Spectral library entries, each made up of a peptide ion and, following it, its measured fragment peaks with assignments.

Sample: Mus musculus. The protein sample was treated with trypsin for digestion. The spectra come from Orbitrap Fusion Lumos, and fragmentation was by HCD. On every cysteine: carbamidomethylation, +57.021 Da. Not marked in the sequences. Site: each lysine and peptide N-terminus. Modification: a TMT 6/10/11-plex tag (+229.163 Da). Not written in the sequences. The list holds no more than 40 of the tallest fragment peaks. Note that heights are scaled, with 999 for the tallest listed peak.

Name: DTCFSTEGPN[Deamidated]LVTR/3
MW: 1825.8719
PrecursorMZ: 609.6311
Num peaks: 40
120.081 530 imm(F)
171.076 48
175.119 148 y1
178.203 88
201.123 61 internal-VT
213.087 61 internal-PN[Deamidated]
230.170 56 cleaved tag
259.140 95 y2-NH3
276.167 78 y2
345.197 107 b1
350.703 116 y6²⁺
375.235 161 y3
418.250 64 a2
446.245 208 b2
463.272 240
488.319 773 y4
515.266 234
562.249 54
578.280 273 a3
586.319 86 y5-NH3
603.346 695 y5
606.275 999 b3
662.334 52
700.398 339 y6
725.348 282 a4
753.344 392 b4
757.420 367 y7
812.380 90 a5
822.365 222 b5-H2O
840.375 204 b5
868.451 60 y8-H2O
886.462 141 y8
905.401 53
913.426 53 a6
923.412 171 b6-H2O
941.423 85 b6
987.509 102 y9
1038.520 60
1070.464 70 b7
1074.542 50 y10
ID confidence: 0.99